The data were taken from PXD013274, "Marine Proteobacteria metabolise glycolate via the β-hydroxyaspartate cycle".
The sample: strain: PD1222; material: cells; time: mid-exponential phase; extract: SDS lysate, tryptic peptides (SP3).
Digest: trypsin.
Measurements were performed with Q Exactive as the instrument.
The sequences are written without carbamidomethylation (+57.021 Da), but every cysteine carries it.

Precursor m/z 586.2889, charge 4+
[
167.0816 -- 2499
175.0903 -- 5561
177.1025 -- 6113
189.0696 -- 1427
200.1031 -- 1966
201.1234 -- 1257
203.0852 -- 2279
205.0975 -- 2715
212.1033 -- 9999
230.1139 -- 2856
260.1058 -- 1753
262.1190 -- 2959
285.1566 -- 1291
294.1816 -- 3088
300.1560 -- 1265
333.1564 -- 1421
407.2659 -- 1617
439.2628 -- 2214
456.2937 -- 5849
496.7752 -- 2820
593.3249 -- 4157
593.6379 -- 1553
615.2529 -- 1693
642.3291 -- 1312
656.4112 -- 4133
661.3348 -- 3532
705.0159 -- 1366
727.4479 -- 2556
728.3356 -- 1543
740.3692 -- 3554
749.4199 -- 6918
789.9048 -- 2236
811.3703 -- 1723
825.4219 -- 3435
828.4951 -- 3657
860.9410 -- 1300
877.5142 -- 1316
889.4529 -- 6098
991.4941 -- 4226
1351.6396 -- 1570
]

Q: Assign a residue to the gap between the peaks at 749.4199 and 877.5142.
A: The gap equals 128.0943 and corresponds to lysine (K), which has a residue mass of 128.0950.

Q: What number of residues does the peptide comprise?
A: Peptide length = 23 residues.

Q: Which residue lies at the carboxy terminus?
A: Lysine [K].

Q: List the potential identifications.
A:
1. GTAMGFGAAVKEDDDKGVGELFK - near certain

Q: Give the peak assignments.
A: 212.10 -> b3-H2O, 749.42 -> y7, 177.10 -> int. GF-CO, 889.45 -> y17(2+), 175.09 -> int. AM-CO, 593.32 -> y5, 740.37 -> y13(2+), 661.33 -> y19(3+), 825.42 -> y15(2+), 294.18 -> y2, 262.12 -> int. GFG, 230.11 -> b3, 496.78 -> y9(2+), 205.10 -> int. GF, 203.09 -> int. AM, 789.90 -> y14(2+), 439.26 -> y8(2+), 200.10 -> int. GAA, 260.11 -> int. AMG, 407.27 -> y3, 1351.64 -> y12, 189.07 -> int. MG, 333.16 -> int. GFGA, 705.02 -> y20(3+), 877.51 -> y8, 642.33 -> y18(3+), 860.94 -> y16(2+), 300.16 -> int. GEL

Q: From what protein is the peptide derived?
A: ATP-dependent Clp protease ATP-binding subunit ClpX (clpX, A1B1H7), residues 262 to 284.

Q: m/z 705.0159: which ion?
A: The identity of the m/z 705.0159 peak is y20(3+): the last 20 residues (MGFGAAVKEDDDKGVGELFK), charge 3+.

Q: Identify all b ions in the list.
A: b3.

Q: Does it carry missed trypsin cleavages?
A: The enzyme failed to cut after K11 and K16, giving a count of 2.